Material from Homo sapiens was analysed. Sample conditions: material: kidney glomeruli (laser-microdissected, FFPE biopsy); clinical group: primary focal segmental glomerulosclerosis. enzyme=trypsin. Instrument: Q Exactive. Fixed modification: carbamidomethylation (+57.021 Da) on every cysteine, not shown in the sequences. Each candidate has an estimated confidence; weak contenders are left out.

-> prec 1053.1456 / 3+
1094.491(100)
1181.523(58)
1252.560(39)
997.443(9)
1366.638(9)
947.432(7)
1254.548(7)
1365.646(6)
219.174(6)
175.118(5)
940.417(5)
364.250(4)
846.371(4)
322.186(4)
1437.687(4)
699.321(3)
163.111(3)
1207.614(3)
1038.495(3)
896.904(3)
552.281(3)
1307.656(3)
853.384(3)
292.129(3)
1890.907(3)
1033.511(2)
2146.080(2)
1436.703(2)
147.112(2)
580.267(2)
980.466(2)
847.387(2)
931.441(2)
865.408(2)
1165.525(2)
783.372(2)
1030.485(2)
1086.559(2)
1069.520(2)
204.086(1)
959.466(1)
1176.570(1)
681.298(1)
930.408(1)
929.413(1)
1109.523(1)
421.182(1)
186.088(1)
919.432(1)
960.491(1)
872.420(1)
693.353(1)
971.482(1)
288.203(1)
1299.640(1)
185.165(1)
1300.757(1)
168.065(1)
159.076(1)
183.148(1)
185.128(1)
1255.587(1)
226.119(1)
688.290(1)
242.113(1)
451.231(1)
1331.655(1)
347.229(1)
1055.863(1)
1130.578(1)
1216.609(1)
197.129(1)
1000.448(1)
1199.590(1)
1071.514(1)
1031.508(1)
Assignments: 175.118 (y1 +R), 322.186 (y2 +F), 451.231 (y3 +E), 226.119 (y3++), 580.267 (y4 +E), 693.353 (y5 +L), 853.384 (y6 +C), 940.417 (y7 +S), 997.443 (y8 +G), 1094.491 (y9 +P), 1181.523 (y10 +S), 1252.560 (y11 +A), 1365.646 (y12 +L), 292.129 (b3 +GFS), 552.281 (b5 +FI), 699.321 (b6 +M(ox)), 947.432 (b8 +FT), 421.182 (b4-H2O), 929.413 (b8-H2O), 919.432 (a8), 159.076 (internal SA), 185.128 (internal AL), 186.088 (internal GQ), 242.113 (internal SPG), 1366.638 (y12 isotope)
Best match: GFSFIM(ox)FTSAGSEGTGQALASPGSCLEEFR
Conf.: 99%
Modified residues: oxidation on M6; Formula: C137H205N35O47S2; Mass error: -0.6 ppm; Cleavages seen: 16 of 29; Source protein: Collagen alpha-3(IV) chain (COL4A3, Q01955); Organism: Homo sapiens